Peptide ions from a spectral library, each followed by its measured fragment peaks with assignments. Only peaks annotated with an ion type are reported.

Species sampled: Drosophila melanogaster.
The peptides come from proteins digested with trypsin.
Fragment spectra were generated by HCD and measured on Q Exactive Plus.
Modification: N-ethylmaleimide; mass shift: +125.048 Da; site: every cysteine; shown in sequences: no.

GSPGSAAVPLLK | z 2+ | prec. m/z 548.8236
<pre>
• [84.081, 43] "Imm-K-NH3"
• [86.097, 580] "Imm-L/I"
• [117.066, 36] "a2"
• [127.087, 26] "internal PG-CO"
• [129.103, 104] "y1-H2O"
• [130.087, 40] "y1-NH3"
• [145.061, 36] "b2"
• [147.113, 109] "y1"
• [155.082, 159] "internal PG"
• [199.181, 118] "internal LL-CO"
• [214.119, 36] "a3"
• [224.103, 43] "b3-H2O"
• [227.176, 38] "internal LL"
• [242.114, 79] "b3"
• [260.197, 57] "y2"
• [313.151, 50] "internal PGSA"
• [384.188, 39] "internal PGSAA"
• [390.753, 28] "y8-H2O²⁺"
• [467.790, 205] "y10-H2O²⁺"
• [470.334, 200] "y4"
• [476.795, 1000] "y10²⁺"
• [483.256, 50] "internal PGSAAV"
• [569.403, 59] "y5"
• [640.440, 118] "y6"
• [711.477, 79] "y7"
• [798.508, 111] "y8"
• [855.530, 161] "y9"
• [952.582, 30] "y10"
</pre>
Certainty: 0.99

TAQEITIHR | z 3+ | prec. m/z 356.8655
<pre>
• [84.045, 230] "Imm-E-H2O"
• [86.097, 569] "Imm-L/I"
• [101.072, 333] "Imm-Q"
• [110.072, 49] "Imm-H"
• [145.097, 1000] "a2"
• [155.082, 38] "b2-H2O"
• [173.092, 354] "b2"
• [175.119, 270] "y1"
• [187.144, 42] "internal IT-CO"
• [197.129, 34] "internal IT-H2O"
• [200.103, 141] "internal AQ"
• [215.139, 87] "internal IT"
• [230.114, 59] "internal QE-CO"
• [240.098, 81] "internal QE-H2O"
• [258.109, 118] "internal QE"
• [263.659, 143] "y4²⁺"
• [294.168, 34] "y2-H2O"
• [301.151, 37] "b3"
• [312.178, 380] "y2"
• [320.200, 87] "y5²⁺"
• [329.146, 54] "internal AQE"
• [375.717, 116] "y6-H2O²⁺"
• [384.722, 52] "y6²⁺"
• [425.262, 230] "y3"
• [430.193, 52] "b4"
• [439.746, 519] "y7-H2O²⁺"
• [440.240, 434] "y7-NH3²⁺"
• [448.751, 59] "y7²⁺"
• [484.270, 51] "y8²⁺"
• [526.310, 439] "y4"
• [639.394, 218] "y5"
• [768.437, 170] "y6"
</pre>
Certainty: 0.99

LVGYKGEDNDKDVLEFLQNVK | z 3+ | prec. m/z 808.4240
<pre>
• [185.165, 1000] "a2"
• [213.160, 580] "b2"
• [215.139, 93] "internal LE-CO"
• [243.134, 90] "internal LE"
• [246.182, 103] "y2"
• [270.182, 233] "b3"
• [360.224, 269] "y3"
• [405.250, 291] "a4"
• [433.246, 128] "b4"
• [488.284, 218] "y4"
• [601.368, 232] "y5"
• [658.811, 116] "b12-H2O²⁺"
• [666.881, 121] "y11²⁺"
• [667.816, 932] "b12²⁺"
• [717.350, 528] "b13²⁺"
• [737.703, 424] "y19³⁺"
• [747.408, 94] "b7"
• [748.437, 576] "y6"
• [770.726, 211] "y20³⁺"
• [773.892, 263] "b14²⁺"
• [781.415, 204] "y13²⁺"
• [802.420, 214] "precursor-H2O³⁺"
• [838.416, 191] "b15²⁺"
• [838.918, 215] "b15²⁺+i"
• [862.430, 230] "b8"
• [877.480, 886] "y7"
• [911.947, 239] "b16²⁺"
• [931.959, 466] "y16²⁺"
• [968.492, 155] "b17²⁺"
• [976.475, 91] "b9"
• [990.564, 928] "y8"
• [996.010, 287] "y17²⁺"
• [1032.515, 129] "b18²⁺"
• [1089.640, 319] "y9"
• [1106.051, 628] "y19²⁺"
• [1204.660, 538] "y10"
• [1334.620, 119] "b12"
</pre>
Certainty: 0.99